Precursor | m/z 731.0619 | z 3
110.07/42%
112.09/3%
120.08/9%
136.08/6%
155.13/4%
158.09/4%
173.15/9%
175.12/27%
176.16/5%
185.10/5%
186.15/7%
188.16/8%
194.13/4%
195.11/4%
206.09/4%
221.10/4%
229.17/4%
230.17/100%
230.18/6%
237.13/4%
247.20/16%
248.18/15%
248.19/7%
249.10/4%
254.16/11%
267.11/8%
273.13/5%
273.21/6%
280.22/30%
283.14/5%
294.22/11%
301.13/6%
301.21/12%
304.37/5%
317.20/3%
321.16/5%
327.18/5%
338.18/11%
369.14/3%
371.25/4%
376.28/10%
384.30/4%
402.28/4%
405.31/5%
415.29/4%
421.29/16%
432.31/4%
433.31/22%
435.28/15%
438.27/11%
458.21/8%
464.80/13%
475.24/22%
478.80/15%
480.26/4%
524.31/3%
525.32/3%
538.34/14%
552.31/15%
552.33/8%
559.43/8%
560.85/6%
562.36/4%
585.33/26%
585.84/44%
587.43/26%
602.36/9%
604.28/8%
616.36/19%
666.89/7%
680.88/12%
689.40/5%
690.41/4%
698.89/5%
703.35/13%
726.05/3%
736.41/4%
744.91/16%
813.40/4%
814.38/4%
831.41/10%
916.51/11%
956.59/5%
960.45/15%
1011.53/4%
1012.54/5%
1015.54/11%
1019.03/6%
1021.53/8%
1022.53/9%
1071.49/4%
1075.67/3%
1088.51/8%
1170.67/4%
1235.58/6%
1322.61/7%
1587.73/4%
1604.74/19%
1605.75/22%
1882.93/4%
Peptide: [+229.1629]-K[+229.1629]PGQSFQEQVEHYR
Reliability: 0.99
Could also be: nothing close
Modified residues: a TMT 6/10/11-plex tag on the N-terminus and a TMT 6/10/11-plex tag on K1; Chemical formula: C92[13C]8H153N25[15N]2O28; Precursor error: +2.3 ppm; Share of listed intensity explained: 50%; Bond coverage: 12 of 13; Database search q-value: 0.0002; Protein: U2 snRNP-associated SURP motif-containing protein (U2SURP, O15042); Taxon: Homo sapiens; Neutral mass: 2190.164 Da; Residues the ladder does not order: P2-G3
Fragment matches: 110.07 = H immonium; 112.09 = R-NH3 immonium; 120.08 = F immonium; 136.08 = Y immonium; 158.09 = y(1)-NH3; 175.12 = y(1); 230.17 = tag ion; 283.14 = int PGQ; 294.22 = b(1)++; 321.16 = y(2)-NH3; 338.18 = y(2); 371.25 = b(3)++; 435.28 = b(4)++; 458.21 = y(3)-NH3; 475.24 = y(3); 478.80 = b(5)++; 552.33 = b(6)++; 559.43 = a(1); 587.43 = b(1); 604.28 = y(4); 616.36 = b(7)++; 680.88 = b(8)++; 703.35 = y(5); 736.41 = b(9)-NH3++; 744.91 = b(9)++; 813.40 = y(6)-H2O; 814.38 = y(6)-NH3; 831.41 = y(6); 956.59 = b(5); 960.45 = y(7); 1071.49 = y(8)-NH3; 1088.51 = y(8); 1235.58 = y(9); 1322.61 = y(10); 1587.73 = y(13)-NH3; 1604.74 = y(13); 1605.75 = y(13) M+1

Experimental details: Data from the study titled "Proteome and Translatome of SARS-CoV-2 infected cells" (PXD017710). Sample source (organism): Homo sapiens. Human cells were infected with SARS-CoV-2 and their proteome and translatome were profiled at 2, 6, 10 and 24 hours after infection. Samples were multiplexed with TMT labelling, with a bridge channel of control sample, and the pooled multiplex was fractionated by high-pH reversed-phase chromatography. Recorded for this sample: run type: fraction series; material: cells; fraction: 5. Proteolysis: trypsin. Instrument and fragmentation method: Q Exactive HF, HCD.